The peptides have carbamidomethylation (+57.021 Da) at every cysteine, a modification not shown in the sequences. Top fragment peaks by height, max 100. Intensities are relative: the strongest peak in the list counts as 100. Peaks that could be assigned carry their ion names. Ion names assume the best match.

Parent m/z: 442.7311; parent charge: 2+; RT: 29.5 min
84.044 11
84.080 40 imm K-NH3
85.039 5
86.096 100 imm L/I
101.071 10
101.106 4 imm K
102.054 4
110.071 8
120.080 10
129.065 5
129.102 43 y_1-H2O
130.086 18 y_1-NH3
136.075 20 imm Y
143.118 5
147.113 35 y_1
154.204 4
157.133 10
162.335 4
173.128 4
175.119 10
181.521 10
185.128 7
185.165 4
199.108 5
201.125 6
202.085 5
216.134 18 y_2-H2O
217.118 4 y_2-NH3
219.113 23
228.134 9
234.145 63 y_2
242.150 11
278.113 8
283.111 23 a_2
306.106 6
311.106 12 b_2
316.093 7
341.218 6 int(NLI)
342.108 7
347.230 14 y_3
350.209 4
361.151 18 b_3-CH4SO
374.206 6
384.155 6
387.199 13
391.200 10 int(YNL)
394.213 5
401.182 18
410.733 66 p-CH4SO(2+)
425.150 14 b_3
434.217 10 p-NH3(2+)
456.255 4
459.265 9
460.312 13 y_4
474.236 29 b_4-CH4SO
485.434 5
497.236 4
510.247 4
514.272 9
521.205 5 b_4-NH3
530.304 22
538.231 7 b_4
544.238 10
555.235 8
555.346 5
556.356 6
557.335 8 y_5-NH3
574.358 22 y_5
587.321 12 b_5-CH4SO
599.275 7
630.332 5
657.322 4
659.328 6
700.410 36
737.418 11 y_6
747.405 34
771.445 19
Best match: M[Oxidation]YNLISK (0.99)
Modifications: oxidation on M1
Bonds covered: 6 of 6
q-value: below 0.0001
Measured neutral mass: 883.448 Da

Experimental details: Sample species: Toxoplasma gondii ME49. Experimental condition: strain: ME49; extract: in-gel tryptic digest. Digestion was done with trypsin. Note that the instrument was Orbitrap Eclipse.